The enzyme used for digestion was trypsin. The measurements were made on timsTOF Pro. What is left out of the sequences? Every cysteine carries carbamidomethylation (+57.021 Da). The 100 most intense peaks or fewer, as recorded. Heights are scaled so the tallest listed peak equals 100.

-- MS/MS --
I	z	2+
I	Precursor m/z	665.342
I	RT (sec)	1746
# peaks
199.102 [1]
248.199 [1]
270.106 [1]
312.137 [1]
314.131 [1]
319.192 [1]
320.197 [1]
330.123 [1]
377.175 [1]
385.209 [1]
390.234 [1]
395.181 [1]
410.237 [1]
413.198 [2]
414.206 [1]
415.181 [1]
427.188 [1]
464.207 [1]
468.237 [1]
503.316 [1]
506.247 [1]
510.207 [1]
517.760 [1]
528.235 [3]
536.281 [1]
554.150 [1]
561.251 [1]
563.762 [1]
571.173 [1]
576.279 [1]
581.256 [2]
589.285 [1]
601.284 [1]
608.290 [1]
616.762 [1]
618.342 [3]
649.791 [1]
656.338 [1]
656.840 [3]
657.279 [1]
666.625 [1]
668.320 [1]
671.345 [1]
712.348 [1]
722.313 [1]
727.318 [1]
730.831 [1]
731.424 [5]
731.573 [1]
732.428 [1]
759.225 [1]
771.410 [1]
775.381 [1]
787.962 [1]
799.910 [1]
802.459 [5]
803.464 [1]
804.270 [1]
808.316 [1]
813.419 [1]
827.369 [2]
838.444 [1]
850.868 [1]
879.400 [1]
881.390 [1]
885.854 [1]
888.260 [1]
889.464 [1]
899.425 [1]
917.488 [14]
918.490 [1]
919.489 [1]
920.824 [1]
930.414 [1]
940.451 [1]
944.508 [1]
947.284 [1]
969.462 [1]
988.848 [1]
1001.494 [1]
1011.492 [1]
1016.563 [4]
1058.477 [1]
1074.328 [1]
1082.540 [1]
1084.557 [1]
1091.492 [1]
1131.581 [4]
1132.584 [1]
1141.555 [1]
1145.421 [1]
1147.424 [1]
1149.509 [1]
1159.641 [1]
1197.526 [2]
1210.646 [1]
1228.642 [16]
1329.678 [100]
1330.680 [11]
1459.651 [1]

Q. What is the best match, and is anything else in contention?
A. TPDVDALDIAATK
Estimated confidence: almost certain, 99%

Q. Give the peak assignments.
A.
319.192 y3
390.234 y4
503.316 y5
618.342 y6
731.424 y7
802.459 y8
917.488 y9
1016.563 y10
1131.581 y11
1228.642 y12
314.131 b3
413.198 b4
528.235 b5
712.348 b7
827.369 b8
940.451 b9
1011.492 b10
1082.540 b11
1210.646 y12-H2O
510.207 b5-H2O
581.256 b6-H2O
385.209 a4
656.338 precursor-H2O^2
656.840 precursor-NH3^2
1329.678 precursor
415.181 int DALD
732.428 y7 iso1
803.464 y8 iso1
918.490 y9 iso1
1132.584 y11 iso1
1330.680 precursor iso1

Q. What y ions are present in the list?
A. y3, y4, y5, y6, y7, y8, y9, y10, y11 and y12.